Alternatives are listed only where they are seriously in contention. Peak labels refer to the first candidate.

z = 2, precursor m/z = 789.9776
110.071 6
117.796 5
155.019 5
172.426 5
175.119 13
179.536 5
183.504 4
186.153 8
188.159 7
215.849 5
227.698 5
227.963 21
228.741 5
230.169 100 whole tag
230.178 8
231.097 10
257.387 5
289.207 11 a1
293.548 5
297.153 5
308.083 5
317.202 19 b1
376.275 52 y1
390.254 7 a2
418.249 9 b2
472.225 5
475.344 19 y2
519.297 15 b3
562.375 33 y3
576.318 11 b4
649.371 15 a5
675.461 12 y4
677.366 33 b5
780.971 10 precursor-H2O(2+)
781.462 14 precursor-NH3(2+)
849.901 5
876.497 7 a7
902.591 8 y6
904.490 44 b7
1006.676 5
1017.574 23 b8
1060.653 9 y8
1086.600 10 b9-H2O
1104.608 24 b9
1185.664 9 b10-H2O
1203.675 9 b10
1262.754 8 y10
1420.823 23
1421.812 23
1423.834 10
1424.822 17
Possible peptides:
1. (tmt)-STTGTLNLSVK(tmt) (confidence 0.99)
PTMs: a TMT 6/10/11-plex tag on the N-terminus and a TMT 6/10/11-plex tag on K11
Precursor error: +0.8 ppm
Explained intensity: 70%
Bond coverage: 9 of 10
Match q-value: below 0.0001
Source protein: Jitterbug, isoform N (jbug, A0A0B4KFF9)
Residues: 2725-2735
Observed mass: 1577.941 Da

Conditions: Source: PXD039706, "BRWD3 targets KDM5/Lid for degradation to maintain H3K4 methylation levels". Source organism: Drosophila melanogaster. Recorded for this sample: material: embryos; time: 18-24 h after egg laying; extract: anti-HA immunoprecipitation; mixed conditions: BRWD3-HA IP and Oregon-R control IP, 3 replicates each. The sample was digested using trypsin. These are HCD spectra acquired on Orbitrap Fusion.